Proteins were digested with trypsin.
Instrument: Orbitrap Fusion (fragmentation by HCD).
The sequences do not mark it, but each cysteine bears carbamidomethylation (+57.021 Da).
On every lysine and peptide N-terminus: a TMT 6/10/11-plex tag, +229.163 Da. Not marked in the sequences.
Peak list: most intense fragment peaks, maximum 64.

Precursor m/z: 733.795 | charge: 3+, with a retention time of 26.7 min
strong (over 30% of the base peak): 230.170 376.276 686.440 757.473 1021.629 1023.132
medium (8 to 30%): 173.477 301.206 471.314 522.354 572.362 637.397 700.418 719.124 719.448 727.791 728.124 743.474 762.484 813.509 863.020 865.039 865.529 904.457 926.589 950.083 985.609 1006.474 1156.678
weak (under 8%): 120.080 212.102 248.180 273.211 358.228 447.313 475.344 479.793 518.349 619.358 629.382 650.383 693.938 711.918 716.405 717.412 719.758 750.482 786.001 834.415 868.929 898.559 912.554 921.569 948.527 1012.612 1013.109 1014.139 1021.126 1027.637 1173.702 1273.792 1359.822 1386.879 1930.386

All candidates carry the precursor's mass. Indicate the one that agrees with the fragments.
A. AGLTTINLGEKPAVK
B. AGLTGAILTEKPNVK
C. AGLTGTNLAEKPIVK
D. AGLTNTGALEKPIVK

Option B, AGLTGAILTEKPNVK.

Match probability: 99%
Assigned peaks:
212.102: internal PN
230.170: intact tag
273.211: a1
301.206: b1
358.228: b2
376.276: y1
471.314: b3
475.344: y2
522.354: y5^2
572.362: b4
629.382: b5
637.397: y7^2
686.440: y4
693.938: y8^2
700.418: b6
727.791: precursor-H2O^3
728.124: precursor-NH3^3
750.482: y9^2
757.473: b11^2
786.001: y10^2
813.509: b7
863.020: b13^2
865.039: y12^2
912.554: b14^2
921.569: y13^2
926.589: b8
950.083: y14^2
1027.637: b9
1156.678: b10
1273.792: y7
1386.879: y8